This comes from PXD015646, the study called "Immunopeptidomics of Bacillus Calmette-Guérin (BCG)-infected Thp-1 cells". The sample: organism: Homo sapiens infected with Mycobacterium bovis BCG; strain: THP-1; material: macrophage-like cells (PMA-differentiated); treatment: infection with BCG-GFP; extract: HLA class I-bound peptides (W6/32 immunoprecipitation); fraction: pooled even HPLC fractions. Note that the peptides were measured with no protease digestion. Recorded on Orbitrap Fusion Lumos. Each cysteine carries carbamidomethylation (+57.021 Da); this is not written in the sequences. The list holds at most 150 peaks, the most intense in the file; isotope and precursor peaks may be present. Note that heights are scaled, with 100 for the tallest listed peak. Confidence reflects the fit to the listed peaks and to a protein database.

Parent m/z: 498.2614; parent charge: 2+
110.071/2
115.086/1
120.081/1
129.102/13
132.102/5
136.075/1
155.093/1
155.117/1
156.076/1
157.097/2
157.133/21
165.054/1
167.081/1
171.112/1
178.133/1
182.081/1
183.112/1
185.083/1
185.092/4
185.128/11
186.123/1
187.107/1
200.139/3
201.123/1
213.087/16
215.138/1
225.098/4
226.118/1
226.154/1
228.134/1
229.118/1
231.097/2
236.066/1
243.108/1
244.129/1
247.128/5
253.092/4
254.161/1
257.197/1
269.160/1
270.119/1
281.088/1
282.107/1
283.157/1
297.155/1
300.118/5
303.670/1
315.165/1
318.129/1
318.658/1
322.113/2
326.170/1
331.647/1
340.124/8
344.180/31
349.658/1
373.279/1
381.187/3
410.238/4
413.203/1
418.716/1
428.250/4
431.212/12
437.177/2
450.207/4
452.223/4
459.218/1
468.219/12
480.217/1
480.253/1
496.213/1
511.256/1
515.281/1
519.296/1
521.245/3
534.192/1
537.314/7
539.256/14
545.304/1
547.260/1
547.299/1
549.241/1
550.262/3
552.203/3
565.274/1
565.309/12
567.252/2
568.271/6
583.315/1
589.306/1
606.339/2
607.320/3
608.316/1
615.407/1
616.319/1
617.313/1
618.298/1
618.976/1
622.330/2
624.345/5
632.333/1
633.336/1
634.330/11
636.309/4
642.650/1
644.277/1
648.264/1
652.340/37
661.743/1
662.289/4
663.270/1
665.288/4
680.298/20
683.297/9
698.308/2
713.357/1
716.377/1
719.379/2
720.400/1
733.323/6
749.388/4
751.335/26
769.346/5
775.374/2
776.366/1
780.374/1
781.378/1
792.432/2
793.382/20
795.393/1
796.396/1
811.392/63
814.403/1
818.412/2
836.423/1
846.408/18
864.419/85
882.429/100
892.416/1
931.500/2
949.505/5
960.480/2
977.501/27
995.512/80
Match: LAKDHSPDL (confidence 99%)
Mods: none | Share of listed intensity explained: 76% | Backbone bonds with an ion: 8 of 8 | Observed mass: 994.508 Da | Order taken from the database: none
Peak annotations: y_1 132.102, y_2 247.128, y_3 344.180, y_4 431.212, y_5 568.271, y_6 683.297, y_7 811.392, y_8 882.429, b_2 185.128, b_4 428.250, b_5 565.309, b_5++ 283.157, b_6 652.340, b_7 749.388, b_8 864.419, y_2-H2O 229.118, y_3-H2O 326.170, y_4-H2O 413.203, y_5-H2O 550.262, y_6-H2O 665.288, y_7-H2O 793.382, b_4-H2O 410.238, b_5-H2O 547.299, b_6-H2O 634.330, b_8-H2O 846.408, a_2 157.133, a_5 537.314, a_6 624.345, a_8 836.423, p 995.512, internal-SP-CO 157.097, internal-SP-H2O 167.081, internal-SP 185.092, internal-AK 200.139, internal-PD 213.087, internal-HS 225.098, internal-KD 244.129, internal-DH 253.092, internal-SPD-H2O 282.107, internal-SPD 300.118, internal-AKD 315.165, internal-DHS-H2O 322.113, internal-DHS 340.124, internal-KDH 381.187, internal-DHSP 437.177, internal-AKDH 452.223, internal-KDHS 468.219, immonium H 110.071